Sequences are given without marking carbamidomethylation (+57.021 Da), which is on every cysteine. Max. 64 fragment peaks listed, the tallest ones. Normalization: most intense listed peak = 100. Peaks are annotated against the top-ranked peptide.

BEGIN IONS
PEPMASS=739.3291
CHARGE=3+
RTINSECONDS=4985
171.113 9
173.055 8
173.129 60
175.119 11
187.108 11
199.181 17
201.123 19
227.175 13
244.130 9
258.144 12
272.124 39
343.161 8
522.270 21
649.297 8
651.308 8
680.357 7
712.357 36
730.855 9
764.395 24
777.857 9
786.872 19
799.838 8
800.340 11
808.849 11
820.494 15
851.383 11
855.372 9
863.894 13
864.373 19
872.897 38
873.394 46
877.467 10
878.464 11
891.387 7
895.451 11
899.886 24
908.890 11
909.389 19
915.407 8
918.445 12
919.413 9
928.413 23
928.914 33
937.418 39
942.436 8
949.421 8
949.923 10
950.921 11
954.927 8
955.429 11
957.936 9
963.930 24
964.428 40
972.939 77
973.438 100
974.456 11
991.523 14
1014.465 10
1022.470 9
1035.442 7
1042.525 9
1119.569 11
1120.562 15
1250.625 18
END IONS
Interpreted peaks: {"y(6)": 680.357, "y(8)": 895.451, "y(9)": 1042.525, "y(13)²⁺": 786.872, "y(15)²⁺": 872.897, "y(16)²⁺": 937.418, "y(17)²⁺": 972.939, "y(18)²⁺": 1022.470, "b(2)": 173.055, "b(3)": 272.124, "b(4)": 343.161, "b(19)²⁺": 1035.442, "y(2)-H2O": 258.144, "y(15)-H2O²⁺": 863.894, "y(16)-H2O²⁺": 928.413, "y(17)-H2O²⁺": 963.930, "y(17)-NH3²⁺": 964.428, "a(3)": 244.130, "y(15)²⁺ isotope": 873.394, "y(16)-H2O²⁺ isotope": 928.914, "y(17)²⁺ isotope": 973.438}
Possible peptides:
* GDVAEGDLIEHFSQFGTVEK with a calcium ion in place of two protons (+37.947 Da) (unlocalised)	toss-up, 40%
Observed mass: 2214.965 Da

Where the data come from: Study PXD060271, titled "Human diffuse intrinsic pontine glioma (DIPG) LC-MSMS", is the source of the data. The sample under study is from Homo sapiens. Sample conditions: material: cells; extract: anti-Flag immunoprecipitation. Protein digestion was performed with trypsin. Spectra were recorded on Q Exactive HF using HCD fragmentation.